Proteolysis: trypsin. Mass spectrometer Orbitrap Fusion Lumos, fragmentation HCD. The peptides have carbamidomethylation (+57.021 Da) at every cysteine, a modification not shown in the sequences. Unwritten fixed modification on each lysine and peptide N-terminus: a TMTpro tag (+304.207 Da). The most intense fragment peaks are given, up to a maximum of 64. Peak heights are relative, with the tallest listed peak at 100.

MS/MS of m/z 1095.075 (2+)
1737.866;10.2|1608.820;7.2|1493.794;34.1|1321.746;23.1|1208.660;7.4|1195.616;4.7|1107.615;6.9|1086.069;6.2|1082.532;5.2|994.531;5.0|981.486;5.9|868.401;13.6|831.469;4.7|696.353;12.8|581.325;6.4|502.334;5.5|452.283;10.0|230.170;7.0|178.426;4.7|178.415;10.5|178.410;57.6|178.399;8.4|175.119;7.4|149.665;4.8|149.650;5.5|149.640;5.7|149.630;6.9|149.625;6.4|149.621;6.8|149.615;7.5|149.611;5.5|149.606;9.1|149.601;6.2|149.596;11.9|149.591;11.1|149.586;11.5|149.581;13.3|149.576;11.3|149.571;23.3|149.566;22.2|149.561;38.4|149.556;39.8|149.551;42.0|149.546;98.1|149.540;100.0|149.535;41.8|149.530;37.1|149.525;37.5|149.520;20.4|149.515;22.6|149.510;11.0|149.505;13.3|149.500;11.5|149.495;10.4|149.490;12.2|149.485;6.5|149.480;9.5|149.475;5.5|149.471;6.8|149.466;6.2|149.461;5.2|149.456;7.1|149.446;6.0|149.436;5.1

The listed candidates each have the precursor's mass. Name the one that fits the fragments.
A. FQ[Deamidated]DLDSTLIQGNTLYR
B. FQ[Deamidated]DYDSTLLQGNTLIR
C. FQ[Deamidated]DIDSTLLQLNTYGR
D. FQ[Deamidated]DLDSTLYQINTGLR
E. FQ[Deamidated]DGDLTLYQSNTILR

E
Per candidate, the matched b and y ions number 7 for A, 8 for B, 7 for C, 7 for D and 17 for E.

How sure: confident
Fragment assignments: {"y1": 175.119, "y4": 502.334, "y7": 831.469, "y8": 994.531, "y9": 1107.615, "y10": 1208.660, "y11": 1321.746, "y13": 1493.794, "y14": 1608.820, "y15": 1737.866, "b1": 452.283, "b2": 581.325, "b3": 696.353, "b5": 868.401, "b6": 981.486, "b7": 1082.532, "b8": 1195.616, "precursor-18(2+)": 1086.069}